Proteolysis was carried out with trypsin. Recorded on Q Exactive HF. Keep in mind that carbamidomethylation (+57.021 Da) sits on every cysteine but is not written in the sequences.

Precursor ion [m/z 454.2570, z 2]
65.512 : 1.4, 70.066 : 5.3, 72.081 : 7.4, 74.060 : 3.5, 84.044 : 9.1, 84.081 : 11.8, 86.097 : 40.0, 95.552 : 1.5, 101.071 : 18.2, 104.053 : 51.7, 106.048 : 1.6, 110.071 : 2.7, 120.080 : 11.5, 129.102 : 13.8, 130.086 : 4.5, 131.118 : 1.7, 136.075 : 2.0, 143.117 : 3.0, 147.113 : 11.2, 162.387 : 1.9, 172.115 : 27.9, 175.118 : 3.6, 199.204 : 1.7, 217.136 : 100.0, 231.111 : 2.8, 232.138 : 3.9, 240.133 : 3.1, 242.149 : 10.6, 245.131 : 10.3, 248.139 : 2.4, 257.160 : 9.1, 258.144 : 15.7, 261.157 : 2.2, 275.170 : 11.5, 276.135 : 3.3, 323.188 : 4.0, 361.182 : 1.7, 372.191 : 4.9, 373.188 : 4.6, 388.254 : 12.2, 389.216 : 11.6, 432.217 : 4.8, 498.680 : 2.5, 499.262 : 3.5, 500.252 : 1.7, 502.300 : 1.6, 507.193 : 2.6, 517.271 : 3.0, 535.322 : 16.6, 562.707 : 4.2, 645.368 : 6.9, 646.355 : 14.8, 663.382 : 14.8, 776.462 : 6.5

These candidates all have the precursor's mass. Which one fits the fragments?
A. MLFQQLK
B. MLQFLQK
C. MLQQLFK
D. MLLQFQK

B, i.e. MLQFLQK.

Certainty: very strong
Fragment matches:
147.11,y1
275.17,y2
388.25,y3
535.32,y4
663.38,y5
776.46,y6
245.13,b2
373.19,b3
129.10,y1-18
130.09,y1-17
257.16,y2-18
258.14,y2-17
646.36,y5-17
217.14,a2
242.15,internal-LQ
248.14,internal-QF-28
261.16,internal-FL
276.14,internal-QF
389.22,internal-LQF
502.30,internal-LQFL
517.27,internal-QFLQ
84.04,imm(Q-17)
84.08,imm(K-17)
86.10,imm(L/I)
101.07,imm(Q)
104.05,imm(M)
120.08,imm(F)